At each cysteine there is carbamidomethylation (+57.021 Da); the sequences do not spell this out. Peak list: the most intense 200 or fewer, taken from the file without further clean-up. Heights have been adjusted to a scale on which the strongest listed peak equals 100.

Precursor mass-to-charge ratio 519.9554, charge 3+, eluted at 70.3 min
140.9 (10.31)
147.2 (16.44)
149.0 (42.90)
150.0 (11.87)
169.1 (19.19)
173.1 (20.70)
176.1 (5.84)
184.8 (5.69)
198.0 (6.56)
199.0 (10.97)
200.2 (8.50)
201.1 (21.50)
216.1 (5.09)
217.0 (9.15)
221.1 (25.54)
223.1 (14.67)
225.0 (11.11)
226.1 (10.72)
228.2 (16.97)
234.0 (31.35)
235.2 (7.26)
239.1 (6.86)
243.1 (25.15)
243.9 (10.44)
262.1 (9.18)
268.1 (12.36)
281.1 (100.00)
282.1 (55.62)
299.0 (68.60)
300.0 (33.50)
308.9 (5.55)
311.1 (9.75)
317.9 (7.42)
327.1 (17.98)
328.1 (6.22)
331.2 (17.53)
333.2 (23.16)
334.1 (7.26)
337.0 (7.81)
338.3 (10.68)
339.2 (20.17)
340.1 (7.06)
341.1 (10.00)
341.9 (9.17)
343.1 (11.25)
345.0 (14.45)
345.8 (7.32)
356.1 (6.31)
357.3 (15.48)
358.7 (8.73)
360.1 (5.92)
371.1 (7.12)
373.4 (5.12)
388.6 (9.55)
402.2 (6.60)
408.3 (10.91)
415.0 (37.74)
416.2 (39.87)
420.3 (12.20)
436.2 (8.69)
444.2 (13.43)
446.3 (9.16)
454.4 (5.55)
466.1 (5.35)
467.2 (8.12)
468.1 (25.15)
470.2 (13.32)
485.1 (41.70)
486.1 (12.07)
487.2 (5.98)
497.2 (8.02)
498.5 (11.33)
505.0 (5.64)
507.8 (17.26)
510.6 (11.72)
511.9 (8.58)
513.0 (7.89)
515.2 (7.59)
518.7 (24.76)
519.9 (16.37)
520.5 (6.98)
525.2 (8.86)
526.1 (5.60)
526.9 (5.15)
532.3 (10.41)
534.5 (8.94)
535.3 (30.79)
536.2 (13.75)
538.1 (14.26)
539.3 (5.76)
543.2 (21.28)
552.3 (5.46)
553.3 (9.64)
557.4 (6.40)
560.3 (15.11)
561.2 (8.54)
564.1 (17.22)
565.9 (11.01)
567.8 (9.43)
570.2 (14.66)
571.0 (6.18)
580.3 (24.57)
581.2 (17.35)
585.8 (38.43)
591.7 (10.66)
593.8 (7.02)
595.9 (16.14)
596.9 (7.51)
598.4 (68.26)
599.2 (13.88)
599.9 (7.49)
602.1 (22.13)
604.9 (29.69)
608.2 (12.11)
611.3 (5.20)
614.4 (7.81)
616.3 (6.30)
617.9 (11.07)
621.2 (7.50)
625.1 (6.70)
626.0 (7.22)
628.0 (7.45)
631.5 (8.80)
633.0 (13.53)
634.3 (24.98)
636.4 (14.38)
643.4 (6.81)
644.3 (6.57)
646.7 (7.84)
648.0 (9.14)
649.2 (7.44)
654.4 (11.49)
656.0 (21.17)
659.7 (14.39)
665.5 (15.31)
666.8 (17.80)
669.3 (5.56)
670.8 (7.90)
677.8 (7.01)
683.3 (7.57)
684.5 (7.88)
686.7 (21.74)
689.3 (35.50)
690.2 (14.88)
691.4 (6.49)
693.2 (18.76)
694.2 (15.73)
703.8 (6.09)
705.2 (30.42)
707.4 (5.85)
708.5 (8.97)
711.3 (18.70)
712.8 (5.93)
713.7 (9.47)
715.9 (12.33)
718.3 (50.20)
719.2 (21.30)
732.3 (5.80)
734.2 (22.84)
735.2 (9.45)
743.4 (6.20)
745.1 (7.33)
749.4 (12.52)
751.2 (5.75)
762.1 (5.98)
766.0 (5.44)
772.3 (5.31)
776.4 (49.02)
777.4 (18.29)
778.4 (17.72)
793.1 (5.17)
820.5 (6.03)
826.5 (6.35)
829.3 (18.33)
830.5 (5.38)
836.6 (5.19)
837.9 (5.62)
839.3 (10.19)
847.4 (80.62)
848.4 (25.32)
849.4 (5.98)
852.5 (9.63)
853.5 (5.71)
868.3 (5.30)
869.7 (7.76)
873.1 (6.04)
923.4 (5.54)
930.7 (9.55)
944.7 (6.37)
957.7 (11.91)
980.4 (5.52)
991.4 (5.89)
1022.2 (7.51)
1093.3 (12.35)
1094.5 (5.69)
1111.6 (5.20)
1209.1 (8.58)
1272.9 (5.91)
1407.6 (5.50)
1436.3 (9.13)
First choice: QNLELIASENIVSK
Assignment confidence: 99%
Molecular formula: C67H116N18O24; Monoisotopic mass: 1556.8410 Da; Precursor mass error: +2.2 ppm; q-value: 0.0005; Taxon: Filifactor alocis; Order taken from the database: Q1-N2, S13-K14
Marked peaks: 281.1 is y5++, 847.4 is y8, 598.4 is b5, 776.4 is y7, 485.1 is b4, 689.3 is y6, 234.0 is y2, 848.4 is y8 M+1, 243.1 is b2, 468.1 is b4-NH3, 580.3 is b5-H2O, 333.2 is y3, 543.2 is y5-NH3, 711.3 is b6, 777.4 is y7 M+1, 560.3 is y5, 690.2 is y6 M+1, 599.2 is b5 M+1, 486.1 is b4 M+1, 225.0 is b2-H2O, 388.6 is y7++, 446.3 is y4, 217.0 is y2-NH3, 356.1 is b3, 980.4 is b9-H2O, 216.1 is y2-H2O

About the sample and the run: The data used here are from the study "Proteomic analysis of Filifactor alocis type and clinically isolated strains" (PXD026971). Sample: Filifactor alocis. Conditions of this sample: material: cells; medium: fastidious anaerobe agar; time: 3 days; extract: tryptic digest (PreOmics iST). Digestion enzyme: trypsin. The measurements used Orbitrap Fusion as the mass spectrometer and HCD for fragmentation. MS2 resolution: low (0.5 m/z tolerance).